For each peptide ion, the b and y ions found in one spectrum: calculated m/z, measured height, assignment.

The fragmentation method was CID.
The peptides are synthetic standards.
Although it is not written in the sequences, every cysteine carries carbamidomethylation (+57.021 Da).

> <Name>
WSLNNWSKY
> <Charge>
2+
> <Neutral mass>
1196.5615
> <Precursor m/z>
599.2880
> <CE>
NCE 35
m/z       RA        Annotation
182.08    25        y1
274.12    30        b2
292.15    2         y4^2+
310.18    40        y2
387.20    3         b3
397.21    60        y3
462.73    8         y7^2+
501.25    16        b4
508.75    34        b8^2+
583.29    31        y4
615.29    20        b5
697.33    26        y5
801.37    19        b6
811.37    60        y6
888.40    27        b7
924.46    100       y7
1011.49   43        y8
1016.49   43        b8

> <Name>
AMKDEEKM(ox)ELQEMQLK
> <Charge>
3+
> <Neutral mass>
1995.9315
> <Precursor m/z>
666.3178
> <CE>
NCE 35
m/z       RA        Annotation
260.20    8         y2
288.13    2         b5^2+
331.18    4         b3
388.26    6         y3
445.24    4         y7^2+
446.21    10        b4
490.21    4         b8^2+
509.77    2         y8^2+
519.30    21        y4
554.74    8         b9^2+
575.25    12        b5
583.28    8         y9^2+
611.28    23        b10^2+
647.33    27        y10^2+
648.34    100       y5
675.31    4         b11^2+
704.29    17        b6
711.85    21        y11^2+
739.83    6         b12^2+
776.40    56        y6
805.35    6         b13^2+
832.39    15        b7
833.89    100       y13^2+
869.38    17        b14^2+
889.48    25        y7
897.93    67        y14^2+
925.92    15        b15^2+
1018.52   12        y8
1165.56   4         y9
1221.55   2         b10

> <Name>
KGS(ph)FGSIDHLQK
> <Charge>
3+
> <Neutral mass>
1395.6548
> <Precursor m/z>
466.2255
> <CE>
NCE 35
m/z       RA        Annotation
147.11    19        y1
177.06    1         b3^2+
186.12    12        b2
263.16    58        y4^2+
275.17    10        y2
279.11    5         b5^2+
320.67    26        y5^2+
322.63    3         b6^2+
353.12    12        b3
377.22    18        y6^2+
379.17    6         b7^2+
388.26    38        y3
420.73    15        y7^2+
436.68    2         b8^2+
449.24    39        y8^2+
500.19    3         b4
505.21    29        b9^2+
522.78    37        y9^2+
525.31    32        y4
557.21    40        b5
561.75    11        b10^2+
606.28    11        y10^2+
625.78    100       b11^2+
634.79    34        y11^2+
640.34    56        y5
644.24    16        b6
753.43    6         y6
757.33    8         b7
840.46    5         y7
872.35    14        b8
897.48    2         y8
1009.41   2         b9
1122.50   1         b10

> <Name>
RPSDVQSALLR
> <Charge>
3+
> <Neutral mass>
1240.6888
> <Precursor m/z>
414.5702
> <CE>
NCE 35
m/z       RA        Annotation
175.12    5         y1
201.15    10        y3^2+
278.15    15        b5^2+
288.20    25        y2
341.19    5         b3
344.21    30        y6^2+
385.69    45        b7^2+
393.75    10        y7^2+
401.29    55        y3
421.21    60        b8^2+
456.22    40        b4
472.32    45        y4
477.75    40        b9^2+
534.30    10        b10^2+
555.29    60        b5
559.36    100       y5
683.35    15        b6
687.41    10        y6

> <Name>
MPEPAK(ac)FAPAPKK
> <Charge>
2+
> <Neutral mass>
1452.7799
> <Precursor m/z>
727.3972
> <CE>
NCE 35
m/z       RA        Annotation
229.10    3         b2
275.21    1         y2
358.14    33        b3
372.26    22        y3
422.21    2         b7^2+
443.30    2         y4
457.73    2         b8^2+
464.78    3         y8^2+
500.30    3         y9^2+
506.25    2         b9^2+
526.23    8         b5
540.35    29        y5
541.77    4         b10^2+
548.83    54        y10^2+
590.30    2         b11^2+
611.39    20        y6
613.35    25        y11^2+
654.34    7         b12^2+
661.88    44        y12^2+
696.34    20        b6
758.46    27        y7
843.41    11        b7
914.44    26        b8
928.56    22        y8
999.60    4         y9
1011.50   1         b9
1082.53   35        b10
1096.65   100       y10
1179.59   1         b11
1225.69   16        y11
1307.68   20        b12
1322.75   7         y12

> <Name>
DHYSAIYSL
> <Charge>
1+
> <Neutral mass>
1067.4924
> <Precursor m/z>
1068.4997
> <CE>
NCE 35
m/z       RA        Annotation
416.16    13        b3
503.19    6         b4
574.23    25        b5
653.35    1         y6
687.31    100       b6
816.41    6         y7
850.37    94        b7
937.41    52        b8
953.47    6         y8